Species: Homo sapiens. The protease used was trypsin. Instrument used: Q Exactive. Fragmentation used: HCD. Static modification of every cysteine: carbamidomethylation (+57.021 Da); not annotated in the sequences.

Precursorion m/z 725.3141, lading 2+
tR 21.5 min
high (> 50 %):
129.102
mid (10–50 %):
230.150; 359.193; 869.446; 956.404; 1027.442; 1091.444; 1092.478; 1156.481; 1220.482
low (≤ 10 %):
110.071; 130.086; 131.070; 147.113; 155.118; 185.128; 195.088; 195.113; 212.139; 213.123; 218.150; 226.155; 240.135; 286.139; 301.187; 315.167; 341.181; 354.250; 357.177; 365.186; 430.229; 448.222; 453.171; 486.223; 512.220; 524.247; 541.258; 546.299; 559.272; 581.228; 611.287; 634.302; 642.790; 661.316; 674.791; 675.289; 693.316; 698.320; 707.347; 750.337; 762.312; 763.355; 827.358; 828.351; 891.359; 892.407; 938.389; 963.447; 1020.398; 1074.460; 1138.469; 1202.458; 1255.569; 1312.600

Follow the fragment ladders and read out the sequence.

The precursor appears at m/z 725.3141 with charge 2+; its neutral mass is 1448.614 Da.

y series, C-terminal end first, starting from the mass of water plus a proton (19.018):
y1 147.113: +128.095 = K
y2 218.150: +71.037 = A
y3 365.186: +147.036 = M(+15.99)
y4 512.220: +147.034 = M(+15.99)
y5 675.289: +163.069 = Y
y6 762.312: +87.023 = S
y7 891.359: +129.047 = E
y8 1020.398: +129.039 = E
y9 1091.444: +71.046 = A
y10 1220.482: +129.038 = E
MH+ - last y ion: 229.14 = possibly K + T (order not shown)

b ladder from the N-terminus, baseline proton = 1.007:
b2 230.150: +229.143 = possibly K + T (order not shown)
b3 359.193: +129.043 = E
b4 430.229: +71.036 = A
b5 559.272: +129.043 = E

So far the sequence reads [gap 229.143]EAEESYM(ox)M(ox)AK, with masses in place of the unread parts.

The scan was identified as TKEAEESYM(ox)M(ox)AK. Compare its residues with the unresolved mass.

229.143 = TK (calculated 229.143)
Total: 1448.616 Da calculated, 1448.614 Da from the precursor.

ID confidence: high, 99%
Interpreted peaks:
ion	m/z
y(1)-H2O	129.102
y(1)-NH3	130.086
y(1)	147.113
b(2)-H2O	212.139
b(2)-NH3	213.123
y(2)	218.150
b(2)	230.150
y(3)-CH4SO	301.187
b(3)-H2O	341.181
b(3)	359.193
y(3)	365.186
b(4)	430.229
y(4)-CH4SO	448.222
y(4)	512.220
b(5)-H2O	541.258
b(5)	559.272
y(5)-CH4SO	611.287
y(11)-CH4SO²⁺	642.790
y(11)²⁺	674.791
y(5)	675.289
precursor-CH4SO²⁺	693.316
y(6)-CH4SO	698.320
y(6)	762.312
y(7)-CH4SO	827.358
y(7)	891.359
y(8)-CH4SO	956.404
y(8)	1020.398
y(9)-CH4SO	1027.442
y(9)	1091.444
y(10)-CH4SO	1156.481
y(10)	1220.482